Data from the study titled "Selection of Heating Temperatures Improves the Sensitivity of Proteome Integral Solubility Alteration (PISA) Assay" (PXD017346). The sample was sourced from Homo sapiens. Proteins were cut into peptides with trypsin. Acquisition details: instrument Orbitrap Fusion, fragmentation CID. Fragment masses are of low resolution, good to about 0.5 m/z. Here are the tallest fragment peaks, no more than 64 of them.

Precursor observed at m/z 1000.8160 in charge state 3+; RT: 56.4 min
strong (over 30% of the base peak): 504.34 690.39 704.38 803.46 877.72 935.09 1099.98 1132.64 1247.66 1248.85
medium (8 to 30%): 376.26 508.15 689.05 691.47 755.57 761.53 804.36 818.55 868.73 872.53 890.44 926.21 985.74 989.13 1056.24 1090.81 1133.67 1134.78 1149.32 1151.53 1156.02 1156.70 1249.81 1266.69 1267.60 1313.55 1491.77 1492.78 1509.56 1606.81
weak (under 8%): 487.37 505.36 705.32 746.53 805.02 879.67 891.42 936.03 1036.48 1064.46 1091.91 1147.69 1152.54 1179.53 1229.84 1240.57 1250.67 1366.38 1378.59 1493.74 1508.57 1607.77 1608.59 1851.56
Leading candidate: [+229.1629]-DYPVVSIEDPFDQDDW[+31.9898]GAWQK[+229.1629] - probable
Modified residues: a TMT 6/10/11-plex tag on the N-terminus, dioxidation on W16 and a TMT 6/10/11-plex tag on K21
Formula: C131[13C]8H196N28[15N]2O44
Calculated monoisotopic mass: 2999.4231 Da
Mass error: +1.0 ppm
Intensity explained: 79%
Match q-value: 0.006
Neutral mass: 2999.426 Da
Stretches of unproven order: D1-Y2, P3-V4, I7-E8, P10-F11
Assignments: 877.72 (y12 2+), 1247.66 (b9), 1132.64 (b8), 803.46 (b5), 935.09 (y13 2+), 690.39 (y3), 1248.85 (b9 isotope), 1099.98 (y16 2+), 704.38 (b4), 504.34 (y2), 1133.67 (b8 isotope), 376.26 (y1), 1149.32 (y17 2+), 1156.02 (b18 2+), 804.36 (b5 isotope), 890.44 (b6), 1266.69 (y8), 1313.55 (b20 2+), 508.15 (b2), 691.47 (y3 isotope), 818.55 (y5), 1491.77 (b11), 1606.81 (b12), 755.57 (y10 2+), 1151.53 (y7), 872.53 (b6-H2O), 1509.56 (y10), 1267.60 (y8 isotope), 1056.24 (y15 2+), 761.53 (y4), 1492.78 (b11 isotope), 1036.48 (y6), 891.42 (b6 isotope), 1607.77 (b12 isotope), 705.32 (b4 isotope), 1152.54 (y7 isotope), 487.37 (y2-NH3), 505.36 (y2 isotope)